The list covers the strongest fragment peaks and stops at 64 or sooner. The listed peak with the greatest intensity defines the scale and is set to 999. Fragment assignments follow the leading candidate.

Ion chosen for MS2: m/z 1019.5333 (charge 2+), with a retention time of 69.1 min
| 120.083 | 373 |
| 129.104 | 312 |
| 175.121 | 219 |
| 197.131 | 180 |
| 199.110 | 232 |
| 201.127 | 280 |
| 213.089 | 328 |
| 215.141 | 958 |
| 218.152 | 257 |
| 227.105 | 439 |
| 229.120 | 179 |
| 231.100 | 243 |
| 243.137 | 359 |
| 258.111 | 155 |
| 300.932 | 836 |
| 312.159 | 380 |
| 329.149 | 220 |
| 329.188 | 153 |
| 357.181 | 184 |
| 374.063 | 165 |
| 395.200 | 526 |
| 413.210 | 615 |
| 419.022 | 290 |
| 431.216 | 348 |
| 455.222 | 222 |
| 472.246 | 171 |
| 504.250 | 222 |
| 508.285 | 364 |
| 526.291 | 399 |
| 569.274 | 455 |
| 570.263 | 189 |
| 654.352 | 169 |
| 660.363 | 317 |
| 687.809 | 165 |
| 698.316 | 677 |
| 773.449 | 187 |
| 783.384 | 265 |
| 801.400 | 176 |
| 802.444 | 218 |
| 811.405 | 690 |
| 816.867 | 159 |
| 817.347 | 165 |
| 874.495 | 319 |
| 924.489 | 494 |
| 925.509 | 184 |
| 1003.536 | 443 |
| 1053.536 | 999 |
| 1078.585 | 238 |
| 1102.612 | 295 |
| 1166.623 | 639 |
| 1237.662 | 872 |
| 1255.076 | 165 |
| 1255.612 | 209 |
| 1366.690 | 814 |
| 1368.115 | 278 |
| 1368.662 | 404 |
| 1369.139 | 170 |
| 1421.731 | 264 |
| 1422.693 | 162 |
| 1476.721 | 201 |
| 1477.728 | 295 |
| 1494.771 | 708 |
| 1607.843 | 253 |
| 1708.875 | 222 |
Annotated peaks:
175.121  y1 +R
395.200  y3 +GY
569.274  y5 +SS
698.316  y6 +E
811.405  y7 +L
924.489  y8 +I
1053.536  y9 +E
1166.623  y10 +I
1237.662  y11 +A
1366.690  y12 +E
1494.771  y13 +Q
1607.843  y14 +L
1708.875  y15 +T
231.100  b2 +ET
431.216  b4 +VT
801.400  b7 +LQE
1476.721  y13-H2O
1477.728  y13-NH3
213.089  b2-H2O
312.159  b3-H2O
413.210  b4-H2O
526.291  b5-H2O
654.352  b6-H2O
783.384  b7-H2O
197.131  int. TL-H2O
201.127  int. TV
215.141  int. TL
243.137  int. IE
258.111  int. QE
329.149  int. QEA
472.246  int. TLQE
Proposed sequence: ETVTLQEAIEILESSGYR [firm, 99%]
Theoretical neutral mass: 2037.0266 Da
Intensity explained: 60%
Bond coverage: 14 of 17
Probable second peptide in the scan: GGLEFIDDIDGVEAIFVTK (2+), giving b4 357.181, b5 504.250, y10 1078.585, y13 1421.731

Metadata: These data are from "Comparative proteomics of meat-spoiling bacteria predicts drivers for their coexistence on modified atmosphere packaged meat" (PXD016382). Digestion was done with trypsin. Measured on Q Exactive HF-X (HCD).